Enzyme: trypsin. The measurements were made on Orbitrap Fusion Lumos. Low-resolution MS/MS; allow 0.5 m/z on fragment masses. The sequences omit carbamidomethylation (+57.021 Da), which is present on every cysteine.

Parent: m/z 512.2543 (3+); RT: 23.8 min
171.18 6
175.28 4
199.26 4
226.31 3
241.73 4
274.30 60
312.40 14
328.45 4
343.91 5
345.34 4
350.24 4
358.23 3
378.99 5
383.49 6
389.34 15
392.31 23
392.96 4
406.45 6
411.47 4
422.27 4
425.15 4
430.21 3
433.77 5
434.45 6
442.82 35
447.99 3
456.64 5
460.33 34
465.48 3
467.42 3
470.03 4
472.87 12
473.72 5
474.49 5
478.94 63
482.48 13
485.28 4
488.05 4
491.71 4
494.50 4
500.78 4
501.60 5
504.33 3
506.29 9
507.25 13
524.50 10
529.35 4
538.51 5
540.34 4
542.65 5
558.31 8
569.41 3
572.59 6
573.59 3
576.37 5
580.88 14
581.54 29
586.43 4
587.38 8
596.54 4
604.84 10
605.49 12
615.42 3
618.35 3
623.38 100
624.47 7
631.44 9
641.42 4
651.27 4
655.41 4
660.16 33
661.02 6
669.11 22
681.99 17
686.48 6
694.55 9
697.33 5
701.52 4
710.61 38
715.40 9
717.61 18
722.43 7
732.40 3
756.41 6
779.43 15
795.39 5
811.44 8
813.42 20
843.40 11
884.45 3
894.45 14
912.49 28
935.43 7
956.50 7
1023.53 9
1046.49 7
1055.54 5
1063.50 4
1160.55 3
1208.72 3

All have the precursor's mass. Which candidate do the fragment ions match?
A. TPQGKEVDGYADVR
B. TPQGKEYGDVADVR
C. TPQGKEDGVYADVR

C, namely TPQGKEDGVYADVR. Looking at matched b and y ions, we get 22 for A, 17 for B and 26 for C.

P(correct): 0.99
Interpreted peaks: a2 at 171.18, y1 at 175.28, b2 at 199.26, y2 at 274.30, y5^2 or b6-H2O^2 at 312.40, y3 at 389.34, y4 at 460.33, y13^3 at 478.94, precursor-H2O^3 at 506.29, y10^2 at 576.37, y11^2 at 604.84, y5 at 623.38, y5 isotope at 624.47, b12^2 at 631.44, b6 at 641.42, y12^2 at 669.11, y13^2 at 717.61, y6 at 722.43, b7 at 756.41, y7 at 779.43, b8-H2O at 795.39, b8 at 813.42, y8 at 894.45, b9 at 912.49, y9 at 1023.53, y11 at 1208.72